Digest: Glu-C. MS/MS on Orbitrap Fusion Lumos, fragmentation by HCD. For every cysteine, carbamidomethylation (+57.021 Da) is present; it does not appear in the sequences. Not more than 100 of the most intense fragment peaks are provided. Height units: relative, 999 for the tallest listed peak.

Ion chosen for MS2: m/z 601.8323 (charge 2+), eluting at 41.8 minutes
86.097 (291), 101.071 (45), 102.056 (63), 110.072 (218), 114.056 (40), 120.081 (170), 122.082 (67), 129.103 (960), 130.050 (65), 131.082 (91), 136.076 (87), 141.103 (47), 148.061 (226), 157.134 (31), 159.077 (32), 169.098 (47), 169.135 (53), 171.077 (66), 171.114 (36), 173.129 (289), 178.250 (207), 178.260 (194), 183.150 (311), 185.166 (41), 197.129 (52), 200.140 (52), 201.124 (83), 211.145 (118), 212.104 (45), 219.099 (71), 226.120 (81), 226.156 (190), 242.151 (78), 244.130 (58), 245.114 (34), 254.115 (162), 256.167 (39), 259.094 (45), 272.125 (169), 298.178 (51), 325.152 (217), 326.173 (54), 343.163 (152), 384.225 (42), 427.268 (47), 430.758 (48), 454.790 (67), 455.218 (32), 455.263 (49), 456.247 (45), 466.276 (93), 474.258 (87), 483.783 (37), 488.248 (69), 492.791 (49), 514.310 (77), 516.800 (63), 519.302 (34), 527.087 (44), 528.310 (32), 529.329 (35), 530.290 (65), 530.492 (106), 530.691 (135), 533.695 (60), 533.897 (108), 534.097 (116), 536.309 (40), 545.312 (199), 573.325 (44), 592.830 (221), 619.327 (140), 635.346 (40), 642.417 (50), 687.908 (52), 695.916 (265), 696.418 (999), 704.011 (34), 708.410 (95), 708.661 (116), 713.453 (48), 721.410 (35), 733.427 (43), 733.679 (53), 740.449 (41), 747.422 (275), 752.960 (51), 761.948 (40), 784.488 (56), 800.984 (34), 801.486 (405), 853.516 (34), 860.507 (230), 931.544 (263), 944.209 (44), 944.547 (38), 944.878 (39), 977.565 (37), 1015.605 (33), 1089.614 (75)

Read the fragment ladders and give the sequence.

The precursor sits at m/z 601.8323 with charge 2+, so the neutral mass is 1201.650 Da.

Reading the y ions from the C-terminus, with water plus a proton (19.018) as the start:
y1 148.061: +129.043 = E
y2 219.099: +71.038 = A
y(n) 619.327: +400.228 = residues left unassigned
y(n) 747.422: +128.095 = K
y(n) 860.507: +113.085 = L/I
y(n) 931.544: +71.037 = A
y(n) 1089.614: +158.070 = maybe A + S, or G + T; order not shown
From the last y ion up to MH+: 113.04 = A with the terminal +42.01

b ions: N-terminus first, starting mass one proton (1.007):
b1 114.056: +113.049 = A with the terminal +42.01
b2 171.077: +57.021 = G
b3 272.125: +101.048 = T
b4 343.163: +71.038 = A
b5 456.247: +113.084 = L/I
b7 740.449: +284.202 = maybe K + R; order not shown

From b 740.449, y 619.327 and the neutral mass: 156.11 = R
From b 740.449, y 219.099 and the neutral mass: 244.12 = maybe F + P, or L/I + M; order not shown

Result: (ac)-AGTALKR[244.12 Da]AE, incomplete where a mass is shown. L is written for L/I.

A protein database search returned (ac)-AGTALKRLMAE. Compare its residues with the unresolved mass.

244.12 Da is LM, whose residues add up to 244.125.
Whole peptide: calculated 1201.649 Da, measured 1201.650.

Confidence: 99%
Fragment assignments: immonium L/I (86.097), immonium E (102.056), b1 (114.056), y1-H2O (130.050), y1 (148.061), b2 (171.077), y2 (219.099), a3 (244.130), b3-H2O (254.115), b3 (272.125), b4-H2O (325.152), b4 (343.163), b8^2+ (427.268), y7^2+ (430.758), b5 (456.247), y8^2+ (466.276), b9-H2O^2+ (483.783), b9^2+ (492.791), y9^2+ (516.800), b10-H2O^2+ (519.302), b10^2+ (528.310), KRLM internal (529.329), y10-H2O^2+ (536.309), y10^2+ (545.312), prec-H2O^2+ (592.830), y5 (619.327), b7 (740.449), y6 (747.422), y7 (860.507), y8 (931.544), y10 (1089.614)